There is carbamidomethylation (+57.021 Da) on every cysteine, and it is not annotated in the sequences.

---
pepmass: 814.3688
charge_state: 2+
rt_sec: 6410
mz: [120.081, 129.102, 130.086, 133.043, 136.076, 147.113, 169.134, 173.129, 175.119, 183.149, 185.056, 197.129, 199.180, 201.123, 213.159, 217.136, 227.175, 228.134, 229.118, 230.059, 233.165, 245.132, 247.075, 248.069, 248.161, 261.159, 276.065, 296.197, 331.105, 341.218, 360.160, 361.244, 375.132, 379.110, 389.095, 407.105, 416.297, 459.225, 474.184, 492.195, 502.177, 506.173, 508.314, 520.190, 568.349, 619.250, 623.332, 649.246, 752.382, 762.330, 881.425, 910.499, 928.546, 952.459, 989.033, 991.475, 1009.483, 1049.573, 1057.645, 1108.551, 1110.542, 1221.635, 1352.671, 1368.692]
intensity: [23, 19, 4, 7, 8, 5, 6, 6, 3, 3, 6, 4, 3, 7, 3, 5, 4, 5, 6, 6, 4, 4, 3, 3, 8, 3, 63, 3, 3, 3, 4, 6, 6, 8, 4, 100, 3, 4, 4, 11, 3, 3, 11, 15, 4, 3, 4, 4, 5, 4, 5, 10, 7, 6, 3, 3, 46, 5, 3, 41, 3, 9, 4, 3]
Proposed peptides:
1. CDMIVGAEEDFLTK	0.99
Modifications: only the fixed ones; Chemical formula: C69H110N16O25S2; Precursor mass error: -2.4 ppm; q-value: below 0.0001; Source protein: Glutathione transferase (NEMVEDRAFT_v1g162659, A7RTW9); Position in protein: 91-104; Species: Nematostella vectensis; Observed mass: 1626.723 Da; Order not fixed by the main ion series: C1-D2, E9-D10
Peaks accounted for:
ion	m/z
imm. F	120.081
y1-H2O	129.102
y1-NH3	130.086
a1	133.043
y1	147.113
internal IV	213.159
internal MI-CO	217.136
internal VGA	228.134
internal FL-CO	233.165
internal MI	245.132
internal DM	247.075
a2	248.069
y2	248.161
internal FL	261.159
b2	276.065
internal IVGA	341.218
internal DMI	360.160
y3	361.244
a3	379.110
b3-H2O	389.095
b3	407.105
internal DMIV	459.225
a4	492.195
b4-H2O	502.177
y4	508.314
b4	520.190
y6	752.382
y7	881.425
y8	952.459
y9-H2O	991.475
y9	1009.483
y10	1108.551
y11	1221.635
y12	1352.671

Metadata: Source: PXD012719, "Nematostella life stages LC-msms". The sample derives from Nematostella vectensis. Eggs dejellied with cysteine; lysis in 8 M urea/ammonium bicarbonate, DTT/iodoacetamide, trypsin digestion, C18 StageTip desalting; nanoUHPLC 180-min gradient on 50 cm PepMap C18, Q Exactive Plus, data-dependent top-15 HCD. The peptides come from proteins digested with trypsin. Method used for fragmentation: HCD.